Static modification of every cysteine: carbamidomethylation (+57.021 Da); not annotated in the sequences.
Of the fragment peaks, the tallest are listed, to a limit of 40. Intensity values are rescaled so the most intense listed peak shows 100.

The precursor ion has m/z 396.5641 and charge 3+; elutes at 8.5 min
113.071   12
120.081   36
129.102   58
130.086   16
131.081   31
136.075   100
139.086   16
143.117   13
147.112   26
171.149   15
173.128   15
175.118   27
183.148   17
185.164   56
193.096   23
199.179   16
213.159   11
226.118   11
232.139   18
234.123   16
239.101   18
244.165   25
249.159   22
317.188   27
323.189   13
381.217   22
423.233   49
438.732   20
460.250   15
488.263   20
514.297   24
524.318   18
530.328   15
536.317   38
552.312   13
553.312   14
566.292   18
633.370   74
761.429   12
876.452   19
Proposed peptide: LVVDKFNQPK (confidence 99%)
PTMs: none | Theoretical neutral mass: 1186.6710 Da | Error: -0.5 ppm | Source protein: Major vault protein beta (mvpB, P54659) | Residues: 77-86
Peak assignments:
ion	m/z
immonium F	120.081
y1-H2O	129.102
y1-NH3	130.086
y1	147.112
a2	185.164
b2	213.159
y2	244.165
y6^2+	381.217
y7^2+	438.732
y8^2+	488.263
y6	761.429
y7	876.452

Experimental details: The study covers Dictyostelium discoideum and Salmonella enterica subsp. enterica serovar Typhimurium str. 14028S. Conditions of this sample: fraction: gel slice 6. The protease here was trypsin. Instrument = Q Exactive; fragmentation = HCD.